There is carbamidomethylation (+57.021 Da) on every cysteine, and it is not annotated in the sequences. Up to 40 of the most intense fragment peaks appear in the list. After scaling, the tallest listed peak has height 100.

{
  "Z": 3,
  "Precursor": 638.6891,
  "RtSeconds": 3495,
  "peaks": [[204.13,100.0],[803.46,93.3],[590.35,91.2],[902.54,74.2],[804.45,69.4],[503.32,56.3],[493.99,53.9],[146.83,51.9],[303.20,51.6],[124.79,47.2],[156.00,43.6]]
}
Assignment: ESVAAGSPLSIVNVSSIVGK (0.90)
Elemental formula: C83H144N22O29; Calculated mass: 1913.0470 Da; Mass error: -0.8 ppm; Backbone bonds with an ion: 6 of 19; Protein: (3R)-3-hydroxyacyl-CoA dehydrogenase (dhs-11, A0A163UT65); Location: 124-143; Stretches of unproven order: E1-I11, N13-V14, S16-I17, G19-K20
Ions assigned:
204.13	y2
303.20	y3
503.32	y5
590.35	y6
803.46	y8
902.54	y9

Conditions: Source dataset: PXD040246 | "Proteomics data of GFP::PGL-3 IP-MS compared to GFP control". The sample comes from Caenorhabditis elegans. Proteolytic enzyme: trypsin. Recorded with HCD fragmentation (instrument: Orbitrap Exploris 480).